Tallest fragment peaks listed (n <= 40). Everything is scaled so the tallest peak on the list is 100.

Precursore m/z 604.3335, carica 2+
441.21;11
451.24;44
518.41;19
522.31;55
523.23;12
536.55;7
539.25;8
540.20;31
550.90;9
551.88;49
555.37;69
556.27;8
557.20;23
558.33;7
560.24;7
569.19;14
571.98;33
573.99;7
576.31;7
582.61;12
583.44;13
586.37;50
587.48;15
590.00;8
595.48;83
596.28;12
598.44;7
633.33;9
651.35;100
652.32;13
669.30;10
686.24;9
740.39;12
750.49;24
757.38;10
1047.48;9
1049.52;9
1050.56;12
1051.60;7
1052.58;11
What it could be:
1. TANGNVEAK(tmtpro) | 0.99
Calculated mass: 1206.6529 Da
Explained intensity: 55%
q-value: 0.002
Residues the ladder does not order: T1-A2, N3-N5
Fragment ions: 441.21: b5-NH3, 451.24: y1, 518.41: y7^2+, 522.31: y2, 523.23: y2 isotope, 539.25: b6-H2O, 540.20: b6-NH3, 557.20: b6, 558.33: b6 isotope, 595.48: precursor-H2O^2+, 633.33: y3-H2O, 651.35: y3, 652.32: y3 isotope, 669.30: b7-NH3, 686.24: b7, 750.49: y4, 757.38: b8

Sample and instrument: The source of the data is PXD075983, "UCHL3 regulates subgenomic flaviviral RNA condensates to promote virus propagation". Sample source (organism): Homo sapiens. Sample details: strain: HEK293; material: streptavidin pulldown of cell lysate; extract: biotinylated proteins (BASU proximity labelling, streptavidin enrichment); mixed conditions: ZIKV sfRNA-BoxB or control RNA motif, Zika virus or mock infection. Protein digestion was performed with trypsin. Tandem mass spectra were obtained on Q Exactive HF by means of CID fragmentation. Fragment masses are of low resolution, good to about 0.5 m/z.